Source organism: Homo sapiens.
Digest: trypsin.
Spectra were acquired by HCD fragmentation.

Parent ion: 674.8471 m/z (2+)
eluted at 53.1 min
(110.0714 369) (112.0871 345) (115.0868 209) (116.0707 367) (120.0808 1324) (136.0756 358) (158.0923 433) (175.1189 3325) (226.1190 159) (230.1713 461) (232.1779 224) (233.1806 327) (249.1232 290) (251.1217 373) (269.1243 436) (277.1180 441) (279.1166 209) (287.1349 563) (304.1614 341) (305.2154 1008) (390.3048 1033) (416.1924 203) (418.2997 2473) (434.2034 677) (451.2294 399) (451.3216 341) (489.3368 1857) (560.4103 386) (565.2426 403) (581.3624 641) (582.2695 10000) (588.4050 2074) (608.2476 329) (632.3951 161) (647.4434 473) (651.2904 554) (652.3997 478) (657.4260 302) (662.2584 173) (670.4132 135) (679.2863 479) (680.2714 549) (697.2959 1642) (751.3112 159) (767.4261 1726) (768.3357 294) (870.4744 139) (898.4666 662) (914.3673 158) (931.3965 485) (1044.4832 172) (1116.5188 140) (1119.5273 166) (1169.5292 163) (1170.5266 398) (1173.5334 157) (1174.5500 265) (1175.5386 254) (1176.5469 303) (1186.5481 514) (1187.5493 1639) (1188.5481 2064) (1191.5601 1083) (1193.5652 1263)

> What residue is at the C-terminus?
That is arginine (R).

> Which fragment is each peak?
immonium R-NH3 = 112.0871; immonium F = 120.0808; immonium Y = 136.0756; y1-NH3 = 158.0923; y1 = 175.1189; internal-FE-CO = 249.1232; internal-MF-CO = 251.1217; internal-FE = 277.1180; internal-MF = 279.1166; y2-NH3 = 287.1349; y2 = 304.1614; whole tag = 305.2154; a1 = 390.3048; b1 = 418.2997; y3-NH3 = 434.2034; y3 = 451.2294; y4-NH3 = 565.2426; b2 = 581.3624; y4 = 582.2695; b3 = 652.3997; y5-H2O = 679.2863; y5-NH3 = 680.2714; y5 = 697.2959; y6-NH3 = 751.3112; b4 = 767.4261; y6 = 768.3357; a5 = 870.4744; b5 = 898.4666; y7-NH3 = 914.3673; y7 = 931.3965

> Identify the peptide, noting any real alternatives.
[TMTpro]-LYAN[Deamidated]MFER (0.99)

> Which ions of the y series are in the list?
y1, y2, y3, y4, y5, y6 and y7.

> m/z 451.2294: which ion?
m/z 451.2294 is labelled y3, which refers to the last 3 residues (FER), charge 1+.